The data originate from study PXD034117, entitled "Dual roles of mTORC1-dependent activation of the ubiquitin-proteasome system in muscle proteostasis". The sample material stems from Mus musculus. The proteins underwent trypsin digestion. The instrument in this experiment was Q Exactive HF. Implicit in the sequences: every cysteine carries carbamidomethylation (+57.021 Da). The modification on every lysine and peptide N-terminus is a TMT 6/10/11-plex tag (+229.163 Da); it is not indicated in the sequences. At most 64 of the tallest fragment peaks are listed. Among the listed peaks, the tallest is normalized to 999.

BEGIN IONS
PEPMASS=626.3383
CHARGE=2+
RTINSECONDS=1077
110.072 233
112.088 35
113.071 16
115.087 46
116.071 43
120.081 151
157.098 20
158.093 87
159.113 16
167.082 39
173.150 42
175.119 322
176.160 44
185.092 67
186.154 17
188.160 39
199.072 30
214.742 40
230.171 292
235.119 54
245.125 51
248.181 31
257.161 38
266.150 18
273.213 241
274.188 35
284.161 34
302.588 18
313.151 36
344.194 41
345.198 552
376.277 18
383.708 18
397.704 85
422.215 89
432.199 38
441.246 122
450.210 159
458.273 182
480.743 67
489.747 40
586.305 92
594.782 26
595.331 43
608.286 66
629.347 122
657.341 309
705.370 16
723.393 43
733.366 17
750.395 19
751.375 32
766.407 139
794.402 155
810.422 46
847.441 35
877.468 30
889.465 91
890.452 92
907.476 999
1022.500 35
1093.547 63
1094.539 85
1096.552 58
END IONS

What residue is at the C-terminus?
The residue is arginine (R).

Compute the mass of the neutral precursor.
Multiplying (m/z − 1.00728) by 2 gives a neutral mass of 1250.662 Da.

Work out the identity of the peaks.
y1+ +R	175.119
y2+ +V	274.188
y4+ +PS	458.273
y5+ +H	595.331
y7+ +GA	723.393
y8+ +S	810.422
y9+ +P	907.476
b1+ +D	345.198
b4+ +PSG	586.305
b5+ +A	657.341
b6+ +H	794.402
b6++	397.704
b8++ +PS	489.747
y1-NH3+	158.093
y2-NH3+	257.161
y3-NH3+	344.194
y4-NH3+	441.246
y9-H2O+	889.465
y9-NH3+	890.452
b8-H2O++	480.743
a5+	629.347
a6+	766.407
PS-CO internal	157.098
PS-H2O internal	167.082
PS internal	185.092
HP internal	235.119
PSV-H2O internal	266.150
PSV internal	284.161
PSGA internal	313.151
PSGAH internal	450.210
immonium H	110.072
immonium R-NH3	112.088
tag ion	230.171

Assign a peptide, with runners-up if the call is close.
- DPSGAHPSVR (99%)

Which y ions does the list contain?
y1, y2, y4, y5, y7, y8 and y9.

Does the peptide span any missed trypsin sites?
No, none.

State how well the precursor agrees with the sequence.
By calculation the m/z is 626.3358, which means an error of +4.0 ppm.